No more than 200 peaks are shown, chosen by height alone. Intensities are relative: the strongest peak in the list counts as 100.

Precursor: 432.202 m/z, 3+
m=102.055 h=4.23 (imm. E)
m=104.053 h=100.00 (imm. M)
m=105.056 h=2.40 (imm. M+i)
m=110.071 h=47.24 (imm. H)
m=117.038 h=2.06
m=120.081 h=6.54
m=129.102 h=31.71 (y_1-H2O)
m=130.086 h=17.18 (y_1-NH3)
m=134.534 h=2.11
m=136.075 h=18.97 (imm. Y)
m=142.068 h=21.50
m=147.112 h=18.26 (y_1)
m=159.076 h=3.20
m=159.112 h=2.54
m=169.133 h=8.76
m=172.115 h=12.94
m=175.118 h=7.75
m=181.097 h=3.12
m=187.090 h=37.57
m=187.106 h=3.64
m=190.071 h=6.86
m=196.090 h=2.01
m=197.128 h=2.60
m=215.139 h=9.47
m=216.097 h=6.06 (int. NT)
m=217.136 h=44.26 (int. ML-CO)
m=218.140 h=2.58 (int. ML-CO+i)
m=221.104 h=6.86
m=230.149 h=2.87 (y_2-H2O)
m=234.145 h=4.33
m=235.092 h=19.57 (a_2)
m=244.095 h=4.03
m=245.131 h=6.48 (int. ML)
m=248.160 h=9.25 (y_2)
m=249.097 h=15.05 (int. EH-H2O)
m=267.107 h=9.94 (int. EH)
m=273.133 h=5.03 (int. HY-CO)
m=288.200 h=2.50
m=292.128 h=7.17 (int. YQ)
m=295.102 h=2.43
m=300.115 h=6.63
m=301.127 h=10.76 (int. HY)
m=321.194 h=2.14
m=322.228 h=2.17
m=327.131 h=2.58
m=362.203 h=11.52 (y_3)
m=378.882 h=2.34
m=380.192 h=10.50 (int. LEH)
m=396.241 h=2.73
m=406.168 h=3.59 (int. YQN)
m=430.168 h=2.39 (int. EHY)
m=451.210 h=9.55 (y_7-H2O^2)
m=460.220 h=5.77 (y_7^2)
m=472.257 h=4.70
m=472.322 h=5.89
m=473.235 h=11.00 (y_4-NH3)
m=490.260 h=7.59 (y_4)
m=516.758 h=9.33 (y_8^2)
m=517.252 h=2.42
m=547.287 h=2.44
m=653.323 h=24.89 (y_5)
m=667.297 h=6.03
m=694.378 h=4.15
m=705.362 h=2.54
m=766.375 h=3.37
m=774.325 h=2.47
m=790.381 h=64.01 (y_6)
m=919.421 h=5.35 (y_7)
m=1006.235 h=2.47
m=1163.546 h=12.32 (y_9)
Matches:
1. MMLEHYQNTK (prob. 0.99)
Bonds covered: 9 of 9
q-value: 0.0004
Stretches of unproven order: none

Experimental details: Enzyme: trypsin. These spectra were measured on Q Exactive. Fragment m/z values are singly charged equivalents where a charge could be assigned, and as recorded otherwise.